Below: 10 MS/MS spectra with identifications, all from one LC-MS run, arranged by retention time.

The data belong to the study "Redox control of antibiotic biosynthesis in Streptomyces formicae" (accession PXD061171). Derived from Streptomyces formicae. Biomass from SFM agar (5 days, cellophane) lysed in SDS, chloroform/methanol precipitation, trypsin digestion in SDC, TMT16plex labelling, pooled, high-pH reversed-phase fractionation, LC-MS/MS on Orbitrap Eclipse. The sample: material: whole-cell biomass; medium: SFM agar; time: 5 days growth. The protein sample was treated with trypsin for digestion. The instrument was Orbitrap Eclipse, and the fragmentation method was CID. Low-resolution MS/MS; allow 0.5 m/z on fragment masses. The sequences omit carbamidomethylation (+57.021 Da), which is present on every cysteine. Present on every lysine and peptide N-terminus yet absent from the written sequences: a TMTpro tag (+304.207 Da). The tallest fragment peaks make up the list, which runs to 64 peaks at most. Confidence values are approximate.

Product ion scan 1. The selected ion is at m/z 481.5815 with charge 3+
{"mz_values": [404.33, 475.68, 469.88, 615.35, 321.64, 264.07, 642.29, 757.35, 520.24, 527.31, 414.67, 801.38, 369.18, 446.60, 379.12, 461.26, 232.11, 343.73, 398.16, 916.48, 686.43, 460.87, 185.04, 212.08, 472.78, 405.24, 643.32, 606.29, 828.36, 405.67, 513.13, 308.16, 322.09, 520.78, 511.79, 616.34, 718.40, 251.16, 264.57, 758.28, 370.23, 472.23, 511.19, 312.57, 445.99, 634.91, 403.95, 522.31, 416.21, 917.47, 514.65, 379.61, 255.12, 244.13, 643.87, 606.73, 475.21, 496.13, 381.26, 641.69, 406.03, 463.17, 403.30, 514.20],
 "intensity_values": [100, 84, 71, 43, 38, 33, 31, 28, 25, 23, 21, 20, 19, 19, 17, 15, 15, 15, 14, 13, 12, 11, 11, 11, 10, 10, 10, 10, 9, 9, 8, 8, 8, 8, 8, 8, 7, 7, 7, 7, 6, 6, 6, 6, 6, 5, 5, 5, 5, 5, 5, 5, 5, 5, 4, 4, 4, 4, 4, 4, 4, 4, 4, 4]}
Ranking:
1) VPNADDGTHGR [very high, 99%]
Monoisotopic mass: 1441.7234 Da; Observed mass: 1441.723 Da; Residues the ladder does not order: P2-N3, G7-T8
Fragment assignments: 232.11 y2, 264.07 y5++, 321.64 y6++, 343.73 b4++, 369.18 y3, 379.12 y7++, 404.33 b1, 405.24 b1 M+1, 405.67 y8-H2O++, 414.67 y8++, 475.68 parent-H2O+++, 520.24 y10++, 527.31 y5, 606.29 b9++, 615.35 b3, 616.34 b3 M+1, 634.91 b10++, 642.29 y6, 643.32 y6 M+1, 686.43 b4, 757.35 y7, 758.28 y7 M+1, 801.38 b5, 828.36 y8, 916.48 b6, 917.47 b6 M+1

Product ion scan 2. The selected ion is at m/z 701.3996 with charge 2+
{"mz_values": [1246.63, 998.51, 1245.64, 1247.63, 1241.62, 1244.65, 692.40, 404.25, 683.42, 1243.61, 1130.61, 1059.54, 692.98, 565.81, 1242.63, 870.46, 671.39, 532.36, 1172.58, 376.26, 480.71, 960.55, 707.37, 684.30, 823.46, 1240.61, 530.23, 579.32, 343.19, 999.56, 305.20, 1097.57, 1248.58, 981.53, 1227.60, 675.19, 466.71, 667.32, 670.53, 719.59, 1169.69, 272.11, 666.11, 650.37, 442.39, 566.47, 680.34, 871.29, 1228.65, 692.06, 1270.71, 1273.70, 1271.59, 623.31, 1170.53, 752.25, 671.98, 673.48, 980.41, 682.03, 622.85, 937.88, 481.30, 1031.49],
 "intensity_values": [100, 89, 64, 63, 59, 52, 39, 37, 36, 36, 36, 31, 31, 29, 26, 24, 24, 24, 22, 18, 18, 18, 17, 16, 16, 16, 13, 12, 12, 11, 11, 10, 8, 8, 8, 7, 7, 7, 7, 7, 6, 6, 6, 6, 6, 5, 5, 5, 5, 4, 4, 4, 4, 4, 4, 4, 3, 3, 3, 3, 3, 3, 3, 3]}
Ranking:
1) VQYGAHVAPR [very high, 99%]
Monoisotopic mass: 1400.7849 Da; Observed mass: 1400.785 Da; Residues the ladder does not order: none
Fragment assignments: 272.11 y2, 343.19 y3, 376.26 a1, 404.25 b1, 442.39 y4, 480.71 b6++, 530.23 b7++, 532.36 b2, 565.81 b8++, 579.32 y5, 650.37 y6, 667.32 a3, 692.40 parent-H2O++, 707.37 y7, 823.46 b5, 870.46 y8, 871.29 y8 M+1, 960.55 b6, 981.53 y9-NH3, 998.51 y9, 999.56 y9 M+1, 1031.49 a7, 1059.54 b7, 1130.61 b8, 1227.60 b9, 1228.65 b9 M+1

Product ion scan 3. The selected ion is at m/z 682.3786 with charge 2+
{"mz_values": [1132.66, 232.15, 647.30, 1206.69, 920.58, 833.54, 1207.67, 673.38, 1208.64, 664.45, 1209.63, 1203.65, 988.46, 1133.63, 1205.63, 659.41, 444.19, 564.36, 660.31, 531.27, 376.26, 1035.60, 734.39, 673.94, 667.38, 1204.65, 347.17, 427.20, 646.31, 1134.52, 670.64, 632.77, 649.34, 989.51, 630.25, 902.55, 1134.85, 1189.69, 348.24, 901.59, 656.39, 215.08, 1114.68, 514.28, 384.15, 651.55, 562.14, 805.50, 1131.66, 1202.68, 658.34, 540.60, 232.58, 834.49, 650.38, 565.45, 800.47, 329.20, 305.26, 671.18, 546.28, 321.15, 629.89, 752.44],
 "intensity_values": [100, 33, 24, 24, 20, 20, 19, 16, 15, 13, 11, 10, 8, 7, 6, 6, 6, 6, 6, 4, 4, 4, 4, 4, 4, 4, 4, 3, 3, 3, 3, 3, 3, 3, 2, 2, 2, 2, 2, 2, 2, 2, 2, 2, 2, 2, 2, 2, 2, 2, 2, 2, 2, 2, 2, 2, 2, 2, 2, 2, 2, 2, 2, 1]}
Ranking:
1) ASTLGVSPDGR [very high, 99%]
Monoisotopic mass: 1362.7428 Da; Observed mass: 1362.743 Da; Residues the ladder does not order: L4-G5
Fragment assignments: 215.08 y2-NH3, 232.15 y2, 347.17 y3, 376.26 b1, 427.20 y4-NH3, 444.19 y4, 514.28 y5-NH3, 531.27 y5, 564.36 b3, 565.45 b3 M+1, 630.25 y6, 649.34 a4, 659.41 b4-H2O, 673.38 parent-H2O++, 734.39 b5, 833.54 b6, 834.49 b6 M+1, 901.59 y9, 902.55 b7-H2O, 920.58 b7, 988.46 y10, 989.51 y10 M+1, 1114.68 b9-H2O, 1132.66 b9, 1133.63 b9 M+1, 1189.69 b10

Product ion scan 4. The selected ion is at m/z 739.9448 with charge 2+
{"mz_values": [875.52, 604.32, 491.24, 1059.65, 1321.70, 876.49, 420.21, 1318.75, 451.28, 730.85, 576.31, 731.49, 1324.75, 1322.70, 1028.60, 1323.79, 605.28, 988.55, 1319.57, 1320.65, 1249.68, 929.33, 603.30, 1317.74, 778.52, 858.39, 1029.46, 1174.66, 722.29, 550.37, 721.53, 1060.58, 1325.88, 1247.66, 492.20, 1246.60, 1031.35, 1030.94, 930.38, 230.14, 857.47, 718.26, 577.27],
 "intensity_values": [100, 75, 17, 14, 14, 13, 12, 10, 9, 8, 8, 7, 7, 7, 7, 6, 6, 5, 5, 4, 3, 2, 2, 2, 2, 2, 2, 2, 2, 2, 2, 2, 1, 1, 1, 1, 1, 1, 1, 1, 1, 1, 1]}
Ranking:
1) DAIPGGNVK [very high, 99%]
Monoisotopic mass: 1477.8750 Da; Observed mass: 1477.875 Da; Residues the ladder does not order: G6-N7
Fragment assignments: 420.21 b1, 451.28 y1, 491.24 b2, 492.20 b2 M+1, 550.37 y2, 576.31 a3, 604.32 b3, 605.28 b3 M+1, 721.53 y4, 730.85 parent-H2O++, 778.52 y5, 858.39 y6-NH3, 875.52 y6, 876.49 y6 M+1, 929.33 b7, 930.38 b7 M+1, 988.55 y7, 1028.60 b8, 1029.46 b8 M+1, 1059.65 y8, 1060.58 y8 M+1

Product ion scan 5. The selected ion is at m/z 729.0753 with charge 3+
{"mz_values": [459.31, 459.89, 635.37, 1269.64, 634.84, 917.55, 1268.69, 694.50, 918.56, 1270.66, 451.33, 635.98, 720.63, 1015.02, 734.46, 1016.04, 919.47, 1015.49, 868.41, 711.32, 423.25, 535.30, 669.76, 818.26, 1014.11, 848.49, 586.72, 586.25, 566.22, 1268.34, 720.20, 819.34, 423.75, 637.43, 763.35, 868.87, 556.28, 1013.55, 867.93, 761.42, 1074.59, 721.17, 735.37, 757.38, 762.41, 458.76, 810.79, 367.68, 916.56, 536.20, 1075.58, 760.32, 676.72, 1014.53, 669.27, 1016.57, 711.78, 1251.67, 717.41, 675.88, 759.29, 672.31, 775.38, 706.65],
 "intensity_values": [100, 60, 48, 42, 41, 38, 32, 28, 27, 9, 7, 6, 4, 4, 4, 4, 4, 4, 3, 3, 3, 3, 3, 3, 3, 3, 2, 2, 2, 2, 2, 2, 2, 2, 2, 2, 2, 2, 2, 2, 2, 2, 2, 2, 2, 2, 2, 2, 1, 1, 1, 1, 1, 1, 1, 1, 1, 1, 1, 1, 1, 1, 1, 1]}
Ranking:
1) VRELDPPPENPADK [very high, 99%]
Monoisotopic mass: 2184.2036 Da; Observed mass: 2184.204 Da; Residues the ladder does not order: V1-D5, P8-E9
Fragment assignments: 451.33 y1, 459.31 b5++, 566.22 y2, 586.25 y8++, 634.84 y9++, 637.43 y3, 734.46 y4, 735.37 y4 M+1, 848.49 y5, 917.55 b5, 918.56 b5 M+1, 1074.59 y7, 1075.58 y7 M+1, 1268.69 y9

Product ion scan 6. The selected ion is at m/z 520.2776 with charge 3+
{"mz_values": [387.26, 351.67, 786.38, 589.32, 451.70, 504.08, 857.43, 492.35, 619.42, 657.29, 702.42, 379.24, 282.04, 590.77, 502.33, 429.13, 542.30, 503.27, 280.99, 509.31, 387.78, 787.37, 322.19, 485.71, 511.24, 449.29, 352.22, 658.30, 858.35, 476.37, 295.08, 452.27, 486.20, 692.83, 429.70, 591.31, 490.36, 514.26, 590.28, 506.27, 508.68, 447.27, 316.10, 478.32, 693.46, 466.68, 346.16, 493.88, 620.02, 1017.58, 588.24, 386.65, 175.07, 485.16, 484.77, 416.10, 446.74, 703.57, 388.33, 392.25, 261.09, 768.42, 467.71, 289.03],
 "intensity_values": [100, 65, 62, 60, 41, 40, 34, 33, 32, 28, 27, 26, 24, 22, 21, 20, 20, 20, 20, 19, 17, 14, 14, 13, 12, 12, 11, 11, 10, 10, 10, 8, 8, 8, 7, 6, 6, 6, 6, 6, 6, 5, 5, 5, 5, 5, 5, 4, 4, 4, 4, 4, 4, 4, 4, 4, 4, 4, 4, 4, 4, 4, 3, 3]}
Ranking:
1) AAAALAEDYGFR [very high, 99%]
Monoisotopic mass: 1557.8112 Da; Observed mass: 1557.811 Da; Residues the ladder does not order: A1-A2
Fragment assignments: 175.07 y1, 322.19 y2, 379.24 y3, 387.26 b6++, 429.13 y7++, 447.27 b2, 451.70 b7++, 485.71 y8++, 490.36 a3, 509.31 b8++, 542.30 y4, 589.32 b4, 590.28 b4 M+1, 590.77 b9++, 619.42 b10++, 657.29 y5, 658.30 y5 M+1, 692.83 b11++, 702.42 b5, 703.57 b5 M+1, 786.38 y6, 787.37 y6 M+1, 857.43 y7, 858.35 y7 M+1, 1017.58 b8

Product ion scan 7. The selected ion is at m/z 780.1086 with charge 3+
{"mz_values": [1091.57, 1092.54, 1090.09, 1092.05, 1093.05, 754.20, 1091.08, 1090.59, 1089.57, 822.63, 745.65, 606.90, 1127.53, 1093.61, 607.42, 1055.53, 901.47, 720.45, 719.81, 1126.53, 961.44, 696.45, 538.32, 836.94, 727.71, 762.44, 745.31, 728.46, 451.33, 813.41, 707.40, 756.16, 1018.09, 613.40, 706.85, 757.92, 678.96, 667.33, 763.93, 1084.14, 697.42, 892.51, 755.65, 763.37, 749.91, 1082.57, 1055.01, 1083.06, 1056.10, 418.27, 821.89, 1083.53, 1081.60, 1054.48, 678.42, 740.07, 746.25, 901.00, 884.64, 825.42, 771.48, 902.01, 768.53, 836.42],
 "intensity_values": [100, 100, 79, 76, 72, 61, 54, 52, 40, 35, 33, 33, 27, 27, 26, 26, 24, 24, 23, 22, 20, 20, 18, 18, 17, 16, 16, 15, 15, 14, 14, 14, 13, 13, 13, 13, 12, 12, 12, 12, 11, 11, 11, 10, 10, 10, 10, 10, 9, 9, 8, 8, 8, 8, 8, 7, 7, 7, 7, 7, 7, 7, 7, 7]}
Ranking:
1) LYDEWDKLESK [high, 90%]
Monoisotopic mass: 2337.3038 Da; Observed mass: 2337.304 Da; Residues the ladder does not order: Y2-D3, W5-D6, K7-L8
Fragment assignments: 418.27 b1, 451.33 y1, 538.32 y2, 606.90 y5++, 667.33 y3, 678.42 b3-H2O, 696.45 b3, 697.42 b3 M+1, 757.92 y7++, 762.44 y4-H2O, 763.37 y4-H2O M+1, 821.89 y8++, 825.42 b4, 836.94 b8++, 901.47 b9++, 961.44 y10++, 1126.53 b6

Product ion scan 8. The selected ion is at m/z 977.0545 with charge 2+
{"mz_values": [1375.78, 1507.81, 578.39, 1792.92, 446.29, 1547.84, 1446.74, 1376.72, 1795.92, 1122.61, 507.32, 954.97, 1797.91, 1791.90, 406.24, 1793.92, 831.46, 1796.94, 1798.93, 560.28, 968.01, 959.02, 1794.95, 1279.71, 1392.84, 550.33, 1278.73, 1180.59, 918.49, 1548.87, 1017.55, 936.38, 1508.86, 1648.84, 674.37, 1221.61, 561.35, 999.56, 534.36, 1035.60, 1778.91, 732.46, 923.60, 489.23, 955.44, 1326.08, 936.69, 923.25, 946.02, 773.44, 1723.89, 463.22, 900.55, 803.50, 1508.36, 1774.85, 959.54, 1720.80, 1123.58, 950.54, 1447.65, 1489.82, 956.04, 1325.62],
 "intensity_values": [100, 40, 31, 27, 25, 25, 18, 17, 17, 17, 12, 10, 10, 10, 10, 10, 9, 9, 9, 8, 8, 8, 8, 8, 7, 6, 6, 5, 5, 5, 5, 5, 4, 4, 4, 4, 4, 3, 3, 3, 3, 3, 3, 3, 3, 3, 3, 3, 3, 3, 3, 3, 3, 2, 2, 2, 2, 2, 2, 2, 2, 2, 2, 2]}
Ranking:
1) TTAPGVSVYVIDTGLR [very high, 99%]
Monoisotopic mass: 1952.0903 Da; Observed mass: 1952.094 Da; Residues the ladder does not order: T13-L15
Fragment assignments: 406.24 b1, 446.29 y4, 489.23 b2-H2O, 507.32 b2, 550.33 a3, 560.28 b3-H2O, 578.39 b3, 674.37 y6, 732.46 b5, 773.44 y7, 803.50 a6, 831.46 b6, 900.55 b7-H2O, 936.38 y8, 968.01 parent-H2O++, 999.56 b8-H2O, 1035.60 y9, 1122.61 y10, 1123.58 y10 M+1, 1180.59 b9, 1221.61 y11, 1278.73 y12, 1279.71 b10, 1375.78 y13, 1376.72 y13 M+1, 1392.84 b11, 1446.74 y14, 1447.65 y14 M+1, 1489.82 b12-H2O, 1507.81 b12, 1547.84 y15, 1548.87 y15 M+1, 1648.84 b14-NH3, 1778.91 b15

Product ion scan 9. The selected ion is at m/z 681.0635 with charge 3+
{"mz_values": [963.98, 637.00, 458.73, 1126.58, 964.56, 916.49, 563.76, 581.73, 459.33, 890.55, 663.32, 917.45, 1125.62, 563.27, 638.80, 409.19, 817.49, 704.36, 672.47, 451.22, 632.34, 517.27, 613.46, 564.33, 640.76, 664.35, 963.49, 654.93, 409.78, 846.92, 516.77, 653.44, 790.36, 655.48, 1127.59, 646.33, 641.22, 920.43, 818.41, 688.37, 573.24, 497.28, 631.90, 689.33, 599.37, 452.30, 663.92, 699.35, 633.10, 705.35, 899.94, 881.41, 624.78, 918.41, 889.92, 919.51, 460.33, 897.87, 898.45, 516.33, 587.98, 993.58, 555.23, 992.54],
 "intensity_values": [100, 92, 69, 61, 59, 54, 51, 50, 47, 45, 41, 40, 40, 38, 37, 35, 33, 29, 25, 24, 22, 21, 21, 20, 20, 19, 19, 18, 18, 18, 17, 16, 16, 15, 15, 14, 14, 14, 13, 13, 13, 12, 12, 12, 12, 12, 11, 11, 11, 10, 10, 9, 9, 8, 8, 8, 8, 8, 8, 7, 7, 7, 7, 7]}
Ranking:
1) AAAEGLVPALRPGALSFP [high, 90%]
Monoisotopic mass: 2040.1693 Da; Observed mass: 2040.169 Da; Residues the ladder does not order: A1-G5, P8-L10, P12-A14
Fragment assignments: 516.33 y5-H2O, 563.76 y11++, 573.24 y6-H2O, 599.37 b10++, 688.37 y7, 704.36 b5, 705.35 b5 M+1, 790.36 b14++, 817.49 b6, 818.41 b6 M+1, 846.92 b15++, 889.92 b16++, 898.45 b7-H2O, 916.49 b7, 917.45 b7 M+1, 963.98 b17++, 1125.62 y11

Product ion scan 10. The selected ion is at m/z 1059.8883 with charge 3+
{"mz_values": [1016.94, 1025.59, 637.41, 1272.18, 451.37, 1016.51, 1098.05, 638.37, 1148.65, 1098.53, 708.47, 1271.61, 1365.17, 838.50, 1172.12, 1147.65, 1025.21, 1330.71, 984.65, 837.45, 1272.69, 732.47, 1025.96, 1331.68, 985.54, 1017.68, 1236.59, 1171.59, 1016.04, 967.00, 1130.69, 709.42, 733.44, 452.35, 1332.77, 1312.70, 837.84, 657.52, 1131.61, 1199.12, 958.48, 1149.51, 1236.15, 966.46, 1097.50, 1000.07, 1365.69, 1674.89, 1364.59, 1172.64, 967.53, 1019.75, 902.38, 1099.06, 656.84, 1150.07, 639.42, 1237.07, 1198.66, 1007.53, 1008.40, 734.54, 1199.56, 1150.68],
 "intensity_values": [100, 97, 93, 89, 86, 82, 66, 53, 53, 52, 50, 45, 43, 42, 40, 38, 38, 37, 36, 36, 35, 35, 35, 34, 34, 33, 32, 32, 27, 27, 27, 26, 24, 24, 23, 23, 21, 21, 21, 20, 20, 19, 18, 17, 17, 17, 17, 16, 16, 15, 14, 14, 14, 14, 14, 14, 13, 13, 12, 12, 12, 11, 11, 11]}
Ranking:
1) TVNLPETATVEDVEEVYFEAWK [high, 90%]
Monoisotopic mass: 3176.6415 Da; Observed mass: 3176.643 Da; Residues the ladder does not order: T1-L4, P5-E6, T7-A8, T9-V10, E11-V13
Fragment assignments: 451.37 y1, 452.35 y1 M+1, 637.41 y2, 708.47 y3, 709.42 y3 M+1, 732.47 b4, 837.45 y4, 837.84 b13++, 902.38 b14++, 958.48 b6, 966.46 b15++, 984.65 y5, 1016.51 b16++, 1098.05 b17++, 1130.69 b8, 1131.61 b8 M+1, 1147.65 y6, 1171.59 b18++, 1271.61 b20++, 1312.70 b10-H2O, 1330.71 b10, 1331.68 b10 M+1, 1364.59 b21++